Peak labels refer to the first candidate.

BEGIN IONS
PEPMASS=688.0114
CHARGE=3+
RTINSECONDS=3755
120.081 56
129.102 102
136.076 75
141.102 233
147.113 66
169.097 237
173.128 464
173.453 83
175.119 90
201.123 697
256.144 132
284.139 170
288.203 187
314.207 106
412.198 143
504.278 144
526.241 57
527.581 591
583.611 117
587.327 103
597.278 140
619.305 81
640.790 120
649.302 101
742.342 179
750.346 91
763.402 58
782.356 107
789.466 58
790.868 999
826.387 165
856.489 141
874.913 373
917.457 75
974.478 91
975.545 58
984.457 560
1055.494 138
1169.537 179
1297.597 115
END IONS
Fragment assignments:
ion	m/z
y1 +R	175.119
y2 +L	288.203
y4 +SE	504.278
y5 +D	619.305
y6 +M	750.346
y8 +PH	984.457
y9 +A	1055.494
y10 +N	1169.537
y11 +Q	1297.597
y11^2+	649.302
y12^2+ +W	742.342
y13^2+ +P	790.868
y14^2+ +A	826.387
y15^2+ +P	874.913
y15^3+	583.611
b2 +SL	201.123
b3 +I	314.207
y11-17^2+	640.790
y13-17^2+	782.356
a2	173.128
int. PA-28	141.102
int. PA	169.097
int. PW-28	256.144
int. PW	284.139
int. PWQ	412.198
int. PWQN	526.241
int. PWQNA	597.278
Candidate peptides:
#1 SLIPAPWQNAPHMDSELR, 99%
PTMs: none | Molecular formula: C91H140N26O27S | Error: +1.1 ppm | Bond coverage: 14 of 17 | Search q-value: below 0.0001 | Species: Sulfurospirillum multivorans | Precursor neutral mass: 2061.012 Da | Order not fixed by the main ion series: S1-L2, P11-H12, S15-E16

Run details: Organisms in this study: Sulfurospirillum multivorans and Sulfurospirillum cavolei NBRC 109482. Sample details: material: cells; extract: crude extract, short SDS gel cleanup. The peptides result from digestion with trypsin. Spectra were acquired by HCD fragmentation; the instrument was Orbitrap Fusion.